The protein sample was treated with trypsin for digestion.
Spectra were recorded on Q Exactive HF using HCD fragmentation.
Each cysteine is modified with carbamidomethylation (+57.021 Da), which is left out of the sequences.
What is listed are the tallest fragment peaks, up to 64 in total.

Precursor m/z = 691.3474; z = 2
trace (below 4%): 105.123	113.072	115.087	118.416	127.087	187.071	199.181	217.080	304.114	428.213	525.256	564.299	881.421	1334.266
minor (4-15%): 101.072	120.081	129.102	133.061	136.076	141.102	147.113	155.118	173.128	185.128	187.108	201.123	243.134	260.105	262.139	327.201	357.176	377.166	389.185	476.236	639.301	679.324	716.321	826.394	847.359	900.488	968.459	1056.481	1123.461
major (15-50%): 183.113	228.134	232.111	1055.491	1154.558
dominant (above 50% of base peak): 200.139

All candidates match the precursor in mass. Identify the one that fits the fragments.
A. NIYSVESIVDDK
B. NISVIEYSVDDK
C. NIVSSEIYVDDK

(C)

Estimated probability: 99%
Interpreted peaks:
m/z 147.113: y1
m/z 262.139: y2
m/z 377.166: y3
m/z 476.236: y4
m/z 639.301: y5
m/z 881.421: y7
m/z 968.459: y8
m/z 1055.491: y9
m/z 1154.558: y10
m/z 228.134: b2
m/z 327.201: b3
m/z 129.102: y1-18
m/z 200.139: a2
m/z 187.108: internal VS
m/z 217.080: internal SE
m/z 243.134: internal EI
m/z 304.114: internal SSE
m/z 136.076: imm(Y)